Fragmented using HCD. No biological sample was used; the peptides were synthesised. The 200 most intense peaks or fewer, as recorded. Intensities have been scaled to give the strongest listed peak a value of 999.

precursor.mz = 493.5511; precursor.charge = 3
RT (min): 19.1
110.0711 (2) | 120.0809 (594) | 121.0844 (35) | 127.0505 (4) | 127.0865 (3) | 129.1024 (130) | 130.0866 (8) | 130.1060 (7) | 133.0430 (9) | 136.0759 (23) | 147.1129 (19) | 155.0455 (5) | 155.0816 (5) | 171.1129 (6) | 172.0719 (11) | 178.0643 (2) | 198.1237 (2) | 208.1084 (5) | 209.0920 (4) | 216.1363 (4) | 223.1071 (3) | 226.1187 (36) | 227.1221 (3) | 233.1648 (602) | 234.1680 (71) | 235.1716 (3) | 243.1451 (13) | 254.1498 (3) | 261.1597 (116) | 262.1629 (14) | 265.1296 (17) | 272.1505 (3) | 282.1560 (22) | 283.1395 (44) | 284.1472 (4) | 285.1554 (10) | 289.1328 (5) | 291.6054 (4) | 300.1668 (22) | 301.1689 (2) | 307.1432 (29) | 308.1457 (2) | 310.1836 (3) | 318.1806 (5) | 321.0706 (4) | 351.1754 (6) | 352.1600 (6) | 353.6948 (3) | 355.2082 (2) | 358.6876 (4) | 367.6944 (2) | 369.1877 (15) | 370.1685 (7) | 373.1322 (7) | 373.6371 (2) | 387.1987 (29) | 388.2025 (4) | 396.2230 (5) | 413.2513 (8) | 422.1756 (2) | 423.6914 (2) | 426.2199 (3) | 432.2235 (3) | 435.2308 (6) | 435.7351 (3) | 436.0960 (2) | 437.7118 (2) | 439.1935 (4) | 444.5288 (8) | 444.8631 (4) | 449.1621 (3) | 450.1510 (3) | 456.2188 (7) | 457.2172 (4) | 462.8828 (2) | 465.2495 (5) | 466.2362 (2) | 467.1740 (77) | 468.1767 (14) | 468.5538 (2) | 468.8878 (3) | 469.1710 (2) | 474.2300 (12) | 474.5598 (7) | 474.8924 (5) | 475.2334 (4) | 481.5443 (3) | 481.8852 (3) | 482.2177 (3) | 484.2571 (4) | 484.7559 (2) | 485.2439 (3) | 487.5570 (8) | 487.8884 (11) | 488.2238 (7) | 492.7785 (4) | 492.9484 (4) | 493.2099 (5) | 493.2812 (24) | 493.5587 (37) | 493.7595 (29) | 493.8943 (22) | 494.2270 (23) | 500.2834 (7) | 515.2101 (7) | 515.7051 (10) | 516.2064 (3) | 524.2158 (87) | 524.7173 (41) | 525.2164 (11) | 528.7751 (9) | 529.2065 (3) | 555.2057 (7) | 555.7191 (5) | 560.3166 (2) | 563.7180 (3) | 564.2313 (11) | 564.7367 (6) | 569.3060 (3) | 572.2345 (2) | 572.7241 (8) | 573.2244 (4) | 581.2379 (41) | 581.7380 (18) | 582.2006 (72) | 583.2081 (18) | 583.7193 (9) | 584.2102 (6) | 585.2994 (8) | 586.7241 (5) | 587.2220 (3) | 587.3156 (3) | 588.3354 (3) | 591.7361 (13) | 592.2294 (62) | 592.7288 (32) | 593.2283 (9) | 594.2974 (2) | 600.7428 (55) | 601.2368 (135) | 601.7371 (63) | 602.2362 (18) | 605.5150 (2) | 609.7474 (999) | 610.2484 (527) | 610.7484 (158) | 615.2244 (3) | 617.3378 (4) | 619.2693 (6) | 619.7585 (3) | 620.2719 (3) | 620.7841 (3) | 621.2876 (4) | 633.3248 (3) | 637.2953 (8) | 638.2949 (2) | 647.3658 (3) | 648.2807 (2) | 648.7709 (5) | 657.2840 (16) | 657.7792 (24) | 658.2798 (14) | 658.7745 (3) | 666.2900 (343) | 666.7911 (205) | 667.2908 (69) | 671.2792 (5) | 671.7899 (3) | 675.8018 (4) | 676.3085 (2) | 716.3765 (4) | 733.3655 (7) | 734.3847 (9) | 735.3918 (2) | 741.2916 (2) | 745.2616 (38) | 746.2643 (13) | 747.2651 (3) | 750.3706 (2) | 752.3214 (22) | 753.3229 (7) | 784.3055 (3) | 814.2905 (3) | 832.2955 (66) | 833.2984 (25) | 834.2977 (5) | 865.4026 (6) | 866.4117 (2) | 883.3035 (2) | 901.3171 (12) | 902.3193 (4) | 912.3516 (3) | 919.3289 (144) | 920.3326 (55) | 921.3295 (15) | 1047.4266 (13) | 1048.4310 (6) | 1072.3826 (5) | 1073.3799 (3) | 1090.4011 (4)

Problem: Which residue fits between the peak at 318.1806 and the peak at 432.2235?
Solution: Difference 114.0429, in line with asparagine (N) (residue mass 114.0429).

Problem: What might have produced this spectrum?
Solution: FLGNKSSYDC(+57.02)C(+57.02)K
ID confidence: high

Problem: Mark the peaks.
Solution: 609.75 -> y10(2+) | 233.16 -> a2 | 120.08 -> imm(F) | 610.25 -> y10(2+) 13C | 666.29 -> y11(2+) | 666.79 -> y11(2+) 13C | 610.75 -> y10(2+) 13C2 | 919.33 -> y7 | 601.24 -> y10-NH3(2+) | 129.10 -> y1-H2O | 261.16 -> b2 | 524.22 -> y8(2+) | 467.17 -> y3 | 582.20 -> y4 | 234.17 -> a2 13C | 667.29 -> y11(2+) 13C2 | 832.30 -> y6 | 601.74 -> y10-NH3(2+) 13C | 920.33 -> y7 13C | 600.74 -> y10-H2O(2+) | 524.72 -> y8(2+) 13C | 581.24 -> y9(2+) | 745.26 -> y5 | 121.08 -> imm(F) 13C | 387.20 -> GNKS internal | 307.14 -> y2 | 833.30 -> y6 13C | 657.78 -> y11-NH3(2+) | 136.08 -> imm(Y) | 300.17 -> b3-H2O | 147.11 -> y1 | 581.74 -> y9(2+) 13C | 583.21 -> y4 13C | 602.24 -> y10-NH3(2+) 13C2 | 657.28 -> y11-H2O(2+) | 921.33 -> y7 13C2 | 468.18 -> y3 13C | 658.28 -> y11-NH3(2+) 13C | 262.16 -> b2 13C | 746.26 -> y5 13C | 243.15 -> NK internal | 1047.43 -> y8 | 901.32 -> y7-H2O | 172.07 -> GN internal | 525.22 -> y8(2+) 13C2 | 515.71 -> y8-NH3(2+) | 285.16 -> LGN internal | 133.04 -> imm(C(cam)) | 734.38 -> b7 | 572.72 -> y9-NH3(2+) | 413.25 -> LGNK internal | 444.53 -> y11(3+) | 130.09 -> y1-NH3 | 373.13 -> y5(2+) | 130.11 -> y1-H2O 13C | 515.21 -> y8-H2O(2+) | 171.11 -> LG internal | 1048.43 -> y8 13C | 584.21 -> y4 13C2 | 834.30 -> y6 13C2 | 318.18 -> b3 | 289.13 -> y2-H2O | 291.61 -> y4(2+) | 444.86 -> y11(3+) 13C | 902.32 -> y7-H2O 13C | 388.20 -> GNKS internal 13C | 716.38 -> b7-H2O | 358.69 -> b7-H2O(2+) | 321.07 -> C(+57.02)C(+57.02) internal | 216.14 -> KS internal | 573.22 -> y9-NH3(2+) 13C | 449.16 -> y3-H2O | 516.21 -> y8-NH3(2+) 13C | 450.15 -> y3-NH3 | 814.29 -> y6-H2O | 747.27 -> y5 13C2 | 432.22 -> b4 | 235.17 -> a2 13C2 | 272.15 -> b5-NH3(2+) | 198.12 -> KS-H2O internal | 308.15 -> y2 13C | 560.32 -> b5 | 301.17 -> b3-H2O 13C | 436.10 -> DC(+57.02)C(+57.02) internal | 373.64 -> y5(2+) 13C | 572.23 -> y9-H2O(2+) | 367.69 -> b7(2+) | 735.39 -> b7 13C